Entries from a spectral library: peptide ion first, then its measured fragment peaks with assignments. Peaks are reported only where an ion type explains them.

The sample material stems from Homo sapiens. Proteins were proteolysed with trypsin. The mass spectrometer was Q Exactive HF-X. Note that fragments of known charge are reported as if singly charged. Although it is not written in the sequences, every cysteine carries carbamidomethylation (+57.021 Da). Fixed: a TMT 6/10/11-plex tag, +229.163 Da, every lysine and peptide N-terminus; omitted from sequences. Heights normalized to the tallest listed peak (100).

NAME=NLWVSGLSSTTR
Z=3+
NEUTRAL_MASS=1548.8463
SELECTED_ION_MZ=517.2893
#M/Z;Relative intensity;ion
158.093;4;y1-NH3
159.092;44;Imm-W
175.119;16;y1
230.171;100;intact tag
259.141;7;y2-NH3
344.214;42;b1
429.303;23;a2
457.298;68;b2
464.248;10;y4
551.279;34;y5
615.383;27;a3
643.378;42;b3
721.385;11;y7
742.448;7;b4
808.417;11;y8
END
Assignment confidence: very high, 99%